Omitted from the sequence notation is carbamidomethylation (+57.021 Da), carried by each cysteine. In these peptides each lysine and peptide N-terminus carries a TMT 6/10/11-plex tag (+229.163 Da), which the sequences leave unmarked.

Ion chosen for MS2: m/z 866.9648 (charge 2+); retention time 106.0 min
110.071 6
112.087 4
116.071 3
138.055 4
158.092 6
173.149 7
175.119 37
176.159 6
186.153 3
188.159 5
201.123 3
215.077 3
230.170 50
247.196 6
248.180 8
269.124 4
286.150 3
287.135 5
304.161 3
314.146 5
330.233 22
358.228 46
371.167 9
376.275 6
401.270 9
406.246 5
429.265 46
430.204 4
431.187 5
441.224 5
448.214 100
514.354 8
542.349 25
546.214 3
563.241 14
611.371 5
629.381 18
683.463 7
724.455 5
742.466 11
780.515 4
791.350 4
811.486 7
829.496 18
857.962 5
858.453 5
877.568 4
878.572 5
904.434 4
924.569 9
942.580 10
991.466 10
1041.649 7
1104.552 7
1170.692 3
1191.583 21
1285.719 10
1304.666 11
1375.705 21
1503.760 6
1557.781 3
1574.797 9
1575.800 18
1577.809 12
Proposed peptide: QAISLSLVEDGSER
How sure: 0.99
Could also be: none close
Modifications: only the fixed ones | Molecular formula: C70[13C]4H126N19[15N]O27 | Share of listed intensity explained: 79% | Taxon: Mus musculus | Precursor neutral mass: 1731.915 Da | Stretches of unproven order: G11-S12
Peak identities: 175.12 (y1) | 304.16 (y2) | 448.21 (y4) | 563.24 (y5) | 791.35 (y7) | 904.43 (y8) | 991.47 (y9) | 1104.55 (y10) | 1191.58 (y11) | 1304.67 (y12) | 1375.71 (y13) | 358.23 (b1) | 429.27 (b2) | 542.35 (b3) | 629.38 (b4) | 742.47 (b5) | 829.50 (b6) | 942.58 (b7) | 1041.65 (b8) | 1170.69 (b9) | 1285.72 (b10) | 158.09 (y1-NH3) | 286.15 (y2-H2O) | 287.14 (y2-NH3) | 430.20 (y4-H2O) | 431.19 (y4-NH3) | 546.21 (y5-NH3) | 611.37 (b4-H2O) | 724.46 (b5-H2O) | 811.49 (b6-H2O) | 924.57 (b7-H2O) | 330.23 (a1) | 401.27 (a2) | 514.35 (a3) | 857.96 (parent-H2O²⁺) | 858.45 (parent-NH3²⁺) | 201.12 (internal IS) | 112.09 (immonium R-NH3) | 230.17 (whole tag)

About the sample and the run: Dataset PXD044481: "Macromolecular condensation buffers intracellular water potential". Source organism: Mus musculus. Conditions of this sample: material: primary lung fibroblasts; tmt channels: control, hypoosmotic, hyperosmotic, low temperature, high temperature (duplicates) mixed in one run. Protease: trypsin. Setup: Q Exactive, HCD.